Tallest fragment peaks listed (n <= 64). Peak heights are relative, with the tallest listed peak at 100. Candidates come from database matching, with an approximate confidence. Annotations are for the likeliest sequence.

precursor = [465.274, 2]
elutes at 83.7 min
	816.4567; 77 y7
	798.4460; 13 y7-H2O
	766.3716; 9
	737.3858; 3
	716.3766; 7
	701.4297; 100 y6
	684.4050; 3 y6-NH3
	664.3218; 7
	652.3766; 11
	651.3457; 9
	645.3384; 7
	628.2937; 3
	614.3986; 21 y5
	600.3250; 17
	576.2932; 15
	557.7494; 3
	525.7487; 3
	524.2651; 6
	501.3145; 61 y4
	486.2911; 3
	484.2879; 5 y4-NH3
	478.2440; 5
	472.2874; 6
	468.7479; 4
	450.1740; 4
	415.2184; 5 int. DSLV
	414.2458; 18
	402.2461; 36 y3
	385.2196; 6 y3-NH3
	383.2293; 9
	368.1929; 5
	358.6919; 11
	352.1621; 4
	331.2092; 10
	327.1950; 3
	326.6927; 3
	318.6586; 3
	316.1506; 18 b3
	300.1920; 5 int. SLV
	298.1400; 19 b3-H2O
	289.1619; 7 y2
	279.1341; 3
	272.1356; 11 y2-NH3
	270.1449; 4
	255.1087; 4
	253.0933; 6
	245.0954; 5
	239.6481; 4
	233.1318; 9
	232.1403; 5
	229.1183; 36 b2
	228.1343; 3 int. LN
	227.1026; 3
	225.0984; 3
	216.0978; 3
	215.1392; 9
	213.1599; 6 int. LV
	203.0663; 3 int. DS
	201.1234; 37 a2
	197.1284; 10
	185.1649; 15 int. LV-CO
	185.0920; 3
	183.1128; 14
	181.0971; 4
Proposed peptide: IDSLVLNR (0.99)
PTMs: none
Molecular formula: C40H72N12O13
Matched intensity: 64%
Bonds covered: 6 of 7
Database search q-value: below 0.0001
Taxon: Chlorobaculum tepidum
Measured neutral mass: 928.533 Da
Stretches of unproven order: N7-R8

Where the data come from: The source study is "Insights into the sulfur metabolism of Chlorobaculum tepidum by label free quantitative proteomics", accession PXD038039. The sample was sourced from Chlorobaculum tepidum TLS. Proteins were subjected to digestion with trypsin. Spectra were acquired by HCD fragmentation.